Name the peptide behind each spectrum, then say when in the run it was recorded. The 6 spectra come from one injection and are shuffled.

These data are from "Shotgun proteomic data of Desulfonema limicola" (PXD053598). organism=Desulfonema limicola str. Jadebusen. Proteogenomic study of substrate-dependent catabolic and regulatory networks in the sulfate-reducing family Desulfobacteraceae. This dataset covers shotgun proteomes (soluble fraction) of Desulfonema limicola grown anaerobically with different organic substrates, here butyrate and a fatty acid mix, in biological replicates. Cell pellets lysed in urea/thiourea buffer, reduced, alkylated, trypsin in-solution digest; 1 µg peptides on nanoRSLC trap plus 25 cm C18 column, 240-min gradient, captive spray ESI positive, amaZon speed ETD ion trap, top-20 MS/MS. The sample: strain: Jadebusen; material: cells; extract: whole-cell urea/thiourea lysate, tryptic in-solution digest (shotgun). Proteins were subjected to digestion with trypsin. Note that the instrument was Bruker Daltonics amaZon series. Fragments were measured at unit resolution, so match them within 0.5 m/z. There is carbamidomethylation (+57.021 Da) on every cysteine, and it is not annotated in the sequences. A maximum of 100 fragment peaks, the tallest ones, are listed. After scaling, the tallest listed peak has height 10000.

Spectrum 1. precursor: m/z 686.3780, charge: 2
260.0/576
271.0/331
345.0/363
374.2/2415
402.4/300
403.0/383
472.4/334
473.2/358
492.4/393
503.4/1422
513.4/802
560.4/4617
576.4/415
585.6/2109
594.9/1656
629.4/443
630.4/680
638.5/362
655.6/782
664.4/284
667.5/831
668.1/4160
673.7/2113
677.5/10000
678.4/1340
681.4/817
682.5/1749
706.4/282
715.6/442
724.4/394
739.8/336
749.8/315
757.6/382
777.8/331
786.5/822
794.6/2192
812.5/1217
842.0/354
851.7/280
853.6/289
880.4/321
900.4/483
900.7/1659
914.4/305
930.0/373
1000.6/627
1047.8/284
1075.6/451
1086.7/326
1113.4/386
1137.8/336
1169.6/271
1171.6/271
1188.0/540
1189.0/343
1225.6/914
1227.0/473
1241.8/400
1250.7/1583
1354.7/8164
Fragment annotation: y3 = 374.2, b5 = 472.4, y4 = 503.4, y5 = 560.4, y11-H2O(2+) = 585.6, y6 = 673.7, precursor-H2O(2+) = 677.5, b7-H2O = 681.4, b7-NH3 = 682.5, y7 = 786.5, b8-H2O = 794.6, b8 = 812.5, y8 = 900.7, y10 = 1086.7, y11-H2O = 1169.6, b12 = 1225.6, y12-NH3 = 1241.8
Leading candidate: IATDANLLGENIK
Conf.: near certain, 99%
Retention time: 94.2 min

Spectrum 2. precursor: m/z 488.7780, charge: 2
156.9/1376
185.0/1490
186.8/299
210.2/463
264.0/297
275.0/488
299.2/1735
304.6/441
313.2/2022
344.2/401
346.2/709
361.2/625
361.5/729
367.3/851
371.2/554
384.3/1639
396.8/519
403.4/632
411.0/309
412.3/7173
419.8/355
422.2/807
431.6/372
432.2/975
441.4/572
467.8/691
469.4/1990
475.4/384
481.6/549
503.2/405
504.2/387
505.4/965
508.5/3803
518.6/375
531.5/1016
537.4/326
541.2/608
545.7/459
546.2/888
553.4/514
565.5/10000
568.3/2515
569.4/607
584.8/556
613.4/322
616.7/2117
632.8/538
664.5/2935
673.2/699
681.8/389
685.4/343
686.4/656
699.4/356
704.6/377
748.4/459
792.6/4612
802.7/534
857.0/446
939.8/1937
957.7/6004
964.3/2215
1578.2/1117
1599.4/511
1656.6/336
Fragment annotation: b2 = 185.0, b4 = 313.2, y3-NH3 = 344.2, y3 = 361.5, a5 = 384.3, y8(2+) = 396.8, b5 = 412.3, y9(2+) = 432.2, a6 = 441.4, b6 = 469.4, y4 = 508.5, y5 = 565.5, b7 = 616.7, y6 = 664.5, b8-H2O = 685.4, y8 = 792.6, b9 = 802.7
Leading candidate: IAGAVGFSVR
Conf.: near certain, 99%
Retention time: 87.0 min

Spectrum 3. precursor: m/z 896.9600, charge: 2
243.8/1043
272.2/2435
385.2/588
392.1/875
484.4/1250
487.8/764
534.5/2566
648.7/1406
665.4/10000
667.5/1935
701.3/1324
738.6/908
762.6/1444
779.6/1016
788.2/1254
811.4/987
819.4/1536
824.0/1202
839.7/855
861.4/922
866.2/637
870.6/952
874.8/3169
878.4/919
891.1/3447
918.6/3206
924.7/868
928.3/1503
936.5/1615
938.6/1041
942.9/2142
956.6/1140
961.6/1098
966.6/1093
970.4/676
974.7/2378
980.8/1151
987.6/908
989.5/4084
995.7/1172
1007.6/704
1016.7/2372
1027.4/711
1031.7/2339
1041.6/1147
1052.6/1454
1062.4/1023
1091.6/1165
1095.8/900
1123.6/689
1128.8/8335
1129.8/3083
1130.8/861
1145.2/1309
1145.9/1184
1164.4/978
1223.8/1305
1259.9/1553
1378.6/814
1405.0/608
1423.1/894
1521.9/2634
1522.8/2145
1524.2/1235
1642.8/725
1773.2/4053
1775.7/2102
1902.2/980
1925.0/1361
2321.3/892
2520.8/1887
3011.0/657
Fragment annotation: y2 = 272.2, y8(2+) = 487.8, b5 or y4 = 534.5, b6 = 665.4, y6 or b7 = 762.6, b8 = 819.4, y15(2+) = 839.7, b9 = 918.6, y8 = 974.7, y9 or b10 = 1031.7, y10 = 1128.8, y10+i = 1129.8, y11 = 1259.9, b13-H2O = 1405.0, b13 = 1423.1, b14 = 1521.9, b14+i = 1522.8
Leading candidate: DYLAAMPGVILDYVPR
Conf.: near certain, 99%
Retention time: 190.0 min

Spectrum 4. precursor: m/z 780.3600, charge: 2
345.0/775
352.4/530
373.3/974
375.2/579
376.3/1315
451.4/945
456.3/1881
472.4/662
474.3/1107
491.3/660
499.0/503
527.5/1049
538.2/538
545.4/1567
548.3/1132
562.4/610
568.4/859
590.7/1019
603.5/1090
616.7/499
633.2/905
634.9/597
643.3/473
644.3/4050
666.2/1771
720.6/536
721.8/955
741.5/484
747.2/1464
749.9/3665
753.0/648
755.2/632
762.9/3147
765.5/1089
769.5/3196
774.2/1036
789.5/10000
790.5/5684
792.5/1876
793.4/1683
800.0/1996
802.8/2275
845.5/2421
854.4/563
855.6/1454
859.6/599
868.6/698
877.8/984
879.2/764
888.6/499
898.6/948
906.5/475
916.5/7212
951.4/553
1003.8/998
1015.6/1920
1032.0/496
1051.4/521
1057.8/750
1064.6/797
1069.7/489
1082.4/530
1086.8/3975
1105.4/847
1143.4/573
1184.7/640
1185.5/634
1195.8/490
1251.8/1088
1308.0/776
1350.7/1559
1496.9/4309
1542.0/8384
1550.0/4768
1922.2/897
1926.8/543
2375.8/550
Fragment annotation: b4 = 375.2, y3 = 376.3, b5-H2O = 456.3, b5 = 474.3, y4 = 491.3, b6-H2O = 527.5, b6 = 545.4, y11-H2O(2+) = 634.9, y6 = 769.5, b9-H2O = 888.6, y7-H2O = 898.6, b9 = 906.5, y7 = 916.5, y8 = 1015.6, y9 = 1086.8, b11 = 1184.7
Leading candidate: TGDTVAVFDYDSNR
Conf.: near certain, 99%
Retention time: 91.2 min

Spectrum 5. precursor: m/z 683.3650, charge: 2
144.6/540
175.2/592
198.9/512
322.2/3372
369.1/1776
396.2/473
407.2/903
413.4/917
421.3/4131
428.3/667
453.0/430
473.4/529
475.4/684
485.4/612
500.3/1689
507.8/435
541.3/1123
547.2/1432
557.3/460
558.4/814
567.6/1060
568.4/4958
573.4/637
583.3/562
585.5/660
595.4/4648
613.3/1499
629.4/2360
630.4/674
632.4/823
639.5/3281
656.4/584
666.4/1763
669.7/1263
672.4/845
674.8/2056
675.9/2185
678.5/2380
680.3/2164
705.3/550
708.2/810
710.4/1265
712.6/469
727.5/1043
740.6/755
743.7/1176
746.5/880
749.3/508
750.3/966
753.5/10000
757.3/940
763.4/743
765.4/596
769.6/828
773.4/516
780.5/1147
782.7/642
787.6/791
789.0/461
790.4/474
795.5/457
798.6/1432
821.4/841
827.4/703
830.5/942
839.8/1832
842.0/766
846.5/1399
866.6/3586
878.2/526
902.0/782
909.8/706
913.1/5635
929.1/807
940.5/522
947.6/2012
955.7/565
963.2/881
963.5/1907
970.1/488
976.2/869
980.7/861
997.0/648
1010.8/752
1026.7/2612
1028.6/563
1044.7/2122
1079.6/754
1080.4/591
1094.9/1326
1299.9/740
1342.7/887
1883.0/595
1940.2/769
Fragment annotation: y1 = 175.2, y2 = 322.2, b4-H2O = 369.1, y3 = 421.3, b5 = 500.3, y4 = 568.4, y10(2+) = 583.3, a6 = 585.5, b6-H2O = 595.4, b6 = 613.3, y5 = 639.5, b7-NH3 = 710.4, b7 = 727.5, y6 = 753.5, b8-H2O = 780.5, b8 = 798.6, y7 = 866.6, b10-H2O = 1026.7, b10 = 1044.7, y9 = 1094.9
Leading candidate: EAADLINAFVFR
Conf.: near certain, 99%
Retention time: 167.5 min

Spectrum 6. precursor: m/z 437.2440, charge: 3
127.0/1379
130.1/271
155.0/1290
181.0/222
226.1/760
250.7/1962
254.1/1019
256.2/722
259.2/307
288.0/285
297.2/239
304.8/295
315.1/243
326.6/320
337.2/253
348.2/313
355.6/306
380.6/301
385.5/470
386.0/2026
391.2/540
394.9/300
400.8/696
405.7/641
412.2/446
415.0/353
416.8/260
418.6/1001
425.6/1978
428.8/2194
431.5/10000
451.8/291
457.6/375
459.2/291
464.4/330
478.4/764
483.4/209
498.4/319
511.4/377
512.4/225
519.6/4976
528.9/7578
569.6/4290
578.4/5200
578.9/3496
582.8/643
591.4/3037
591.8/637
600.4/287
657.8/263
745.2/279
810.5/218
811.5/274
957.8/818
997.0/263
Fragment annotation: a2 = 127.0, y1-NH3 = 130.1, b2 = 155.0, y5(2+) = 250.7, b3 = 254.1, y3-H2O = 297.2, b6(2+) = 304.8, y3 = 315.1, b4-H2O = 337.2, b7(2+) = 348.2, y11(3+) = 386.0, b8(2+) = 405.7, y12(3+) = 418.6, b9-H2O(2+) or b9-NH3(2+) = 425.6, precursor-H2O(3+) = 431.5, y9(2+) = 478.4, b10(2+) = 498.4, b5 = 511.4, y10(2+) = 528.9, y11-H2O(2+) = 569.6, y11(2+) = 578.4, b8 = 810.5
Leading candidate: GPVTRPSDGKPAK
Conf.: near certain, 99%
Retention time: 19.8 min